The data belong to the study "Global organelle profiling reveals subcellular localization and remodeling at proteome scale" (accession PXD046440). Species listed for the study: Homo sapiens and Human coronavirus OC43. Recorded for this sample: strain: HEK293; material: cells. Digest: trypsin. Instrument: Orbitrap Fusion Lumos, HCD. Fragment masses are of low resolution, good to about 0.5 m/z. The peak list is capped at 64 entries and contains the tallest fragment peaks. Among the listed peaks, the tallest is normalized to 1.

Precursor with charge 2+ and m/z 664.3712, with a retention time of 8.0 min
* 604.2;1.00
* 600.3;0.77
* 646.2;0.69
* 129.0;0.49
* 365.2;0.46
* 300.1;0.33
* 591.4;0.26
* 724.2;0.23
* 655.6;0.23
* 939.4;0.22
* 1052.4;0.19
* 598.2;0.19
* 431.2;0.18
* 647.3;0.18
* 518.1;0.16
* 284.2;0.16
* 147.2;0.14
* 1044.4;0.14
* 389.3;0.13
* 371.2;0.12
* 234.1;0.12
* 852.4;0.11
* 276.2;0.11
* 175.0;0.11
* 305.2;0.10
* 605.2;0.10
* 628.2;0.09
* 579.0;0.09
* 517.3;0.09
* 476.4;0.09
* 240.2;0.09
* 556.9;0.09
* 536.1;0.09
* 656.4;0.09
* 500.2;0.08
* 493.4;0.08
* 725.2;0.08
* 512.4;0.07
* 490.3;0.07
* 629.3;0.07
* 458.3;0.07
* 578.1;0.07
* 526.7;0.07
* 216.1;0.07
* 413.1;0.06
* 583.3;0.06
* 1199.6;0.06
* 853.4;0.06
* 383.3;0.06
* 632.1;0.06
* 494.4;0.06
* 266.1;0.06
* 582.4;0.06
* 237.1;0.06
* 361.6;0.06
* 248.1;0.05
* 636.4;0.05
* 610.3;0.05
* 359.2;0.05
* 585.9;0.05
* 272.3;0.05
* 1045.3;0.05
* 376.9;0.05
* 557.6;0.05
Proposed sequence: KFISKPN[Deamidated]EVHK, probability 98%
Modifications: deamidation on N7; Chemical formula: C61H98N16O17; Mass error: -1.3 ppm; Intensity explained: 60%; Cleavages seen: 9 of 10
Matched peaks: 147.2 y1 | 284.2 y2 | 383.3 y3 | 512.4 y4 | 724.2 y6 | 852.4 y7 | 939.4 y8 | 1052.4 y9 | 526.7 y9++ | 1199.6 y10 | 600.3 y10++ | 276.2 b2 | 389.3 b3 | 476.4 b4 | 604.2 b5 | 1044.4 b9 | 129.0 y1-H2O | 266.1 y2-H2O | 365.2 y3-H2O | 610.3 y5-NH3 | 305.2 y5-H2O++ | 371.2 b3-H2O | 458.3 b4-H2O | 248.1 a2 | 591.4 b10++ or y10-H2O++ | 655.6 precursor-H2O++ | 605.2 b5 iso1 | 725.2 y6 iso1 | 853.4 y7 iso1 | 1045.3 b9 iso1